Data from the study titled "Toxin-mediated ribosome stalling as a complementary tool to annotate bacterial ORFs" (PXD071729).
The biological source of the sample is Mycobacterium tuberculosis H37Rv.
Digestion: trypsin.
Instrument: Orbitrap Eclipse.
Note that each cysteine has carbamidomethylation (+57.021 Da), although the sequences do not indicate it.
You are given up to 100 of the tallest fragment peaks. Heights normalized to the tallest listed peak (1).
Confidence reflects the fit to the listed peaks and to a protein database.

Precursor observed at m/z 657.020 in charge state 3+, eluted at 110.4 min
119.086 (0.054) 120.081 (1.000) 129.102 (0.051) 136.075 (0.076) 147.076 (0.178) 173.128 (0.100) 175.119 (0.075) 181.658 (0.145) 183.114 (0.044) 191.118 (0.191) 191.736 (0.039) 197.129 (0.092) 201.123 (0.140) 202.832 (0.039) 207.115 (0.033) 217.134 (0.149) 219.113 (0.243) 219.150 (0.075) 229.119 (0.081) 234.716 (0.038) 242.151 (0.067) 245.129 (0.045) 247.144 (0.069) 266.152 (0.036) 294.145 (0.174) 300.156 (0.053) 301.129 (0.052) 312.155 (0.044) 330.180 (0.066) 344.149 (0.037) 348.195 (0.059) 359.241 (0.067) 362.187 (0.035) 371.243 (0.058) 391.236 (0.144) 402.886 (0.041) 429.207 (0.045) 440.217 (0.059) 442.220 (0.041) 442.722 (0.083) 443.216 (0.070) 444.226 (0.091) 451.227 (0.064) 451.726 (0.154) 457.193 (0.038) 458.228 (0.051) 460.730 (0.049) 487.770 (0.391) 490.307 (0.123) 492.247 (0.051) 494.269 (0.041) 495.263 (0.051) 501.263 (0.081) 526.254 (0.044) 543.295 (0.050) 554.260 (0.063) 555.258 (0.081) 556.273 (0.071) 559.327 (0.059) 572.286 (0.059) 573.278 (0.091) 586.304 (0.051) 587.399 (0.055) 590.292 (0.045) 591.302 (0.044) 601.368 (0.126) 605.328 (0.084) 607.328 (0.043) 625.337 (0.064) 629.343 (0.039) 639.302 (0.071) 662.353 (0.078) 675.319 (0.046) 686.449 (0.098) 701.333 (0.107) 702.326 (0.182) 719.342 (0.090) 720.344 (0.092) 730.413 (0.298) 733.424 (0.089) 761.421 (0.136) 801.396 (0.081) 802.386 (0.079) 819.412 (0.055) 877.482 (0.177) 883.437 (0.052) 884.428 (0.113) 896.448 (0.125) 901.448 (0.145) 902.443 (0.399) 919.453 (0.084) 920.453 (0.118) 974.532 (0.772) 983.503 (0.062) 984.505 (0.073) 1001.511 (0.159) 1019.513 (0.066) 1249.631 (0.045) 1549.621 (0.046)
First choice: FSPPPVVDGVPFELELAR
Match probability: 99%
Modified residues: none
Theoretical neutral mass: 1968.0357 Da
Organism: Mycobacterium tuberculosis
Ion assignments: 120.081 -> imm F | 974.532 -> y8+ | 487.770 -> y8++ | 730.413 -> y6+ | 877.482 -> y7+ | 391.236 -> int(PPPV) | 601.368 -> y5+ | 896.448 -> b9+ | 490.307 -> int(PPPVV) | 605.328 -> int(PPPVVD) | 175.119 -> y1+ | 359.241 -> y3+ | 625.337 -> b6+ | 607.328 -> b6-H2O+ | 207.115 -> a2+
Likely co-fragmented peptide: ESLQNFVTVFAG (2+, m/z 656.33): 147.076 -> y2+ | 294.145 -> y3+ | 458.228 -> b4+ | 719.342 -> b6+ | 919.453 -> b8+